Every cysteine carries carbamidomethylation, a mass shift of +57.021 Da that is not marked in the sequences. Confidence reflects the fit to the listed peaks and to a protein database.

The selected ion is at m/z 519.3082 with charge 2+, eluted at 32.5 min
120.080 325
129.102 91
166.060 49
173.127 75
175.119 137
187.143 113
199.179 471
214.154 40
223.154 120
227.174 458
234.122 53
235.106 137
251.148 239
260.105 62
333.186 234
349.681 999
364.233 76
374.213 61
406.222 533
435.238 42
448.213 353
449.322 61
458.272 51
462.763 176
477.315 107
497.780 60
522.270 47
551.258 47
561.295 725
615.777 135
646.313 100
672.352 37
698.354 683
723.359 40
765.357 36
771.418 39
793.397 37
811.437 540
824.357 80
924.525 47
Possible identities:
1) LLLHIDASR	near certain
Mods: none
Calculated monoisotopic mass: 1036.6029 Da
Explained intensity: 77%
Backbone bonds with an ion: 7 of 8
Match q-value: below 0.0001
Measured neutral mass: 1036.602 Da
Fragment assignments:
120.080 325 n/a
129.102 91 n/a
166.060 49 n/a
173.127 75 n/a
175.119 137 y1
187.143 113 n/a
199.179 471 a2
214.154 40 n/a
223.154 120 int LH-28
227.174 458 b2
234.122 53 n/a
235.106 137 n/a
251.148 239 int LH
260.105 62 n/a
333.186 234 y3
349.681 999 y6^2+
364.233 76 int LLH
374.213 61 n/a
406.222 533 y7^2+
435.238 42 n/a
448.213 353 y4
449.322 61 a4
458.272 51 n/a
462.763 176 y8^2+
477.315 107 b4
497.780 60 n/a
522.270 47 n/a
551.258 47 n/a
561.295 725 y5
615.777 135 n/a
646.313 100 n/a
672.352 37 n/a
698.354 683 y6
723.359 40 n/a
765.357 36 n/a
771.418 39 n/a
793.397 37 n/a
811.437 540 y7
824.357 80 n/a
924.525 47 y8

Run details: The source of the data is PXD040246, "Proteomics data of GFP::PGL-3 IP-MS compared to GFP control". The sample was sourced from Caenorhabditis elegans. Sample details: material: embryos; treatment: heat stress (26 °C); extract: GFP-Trap immunoprecipitation. The proteins had been digested by trypsin. Note that the data were acquired on Orbitrap Exploris 480 with HCD fragmentation.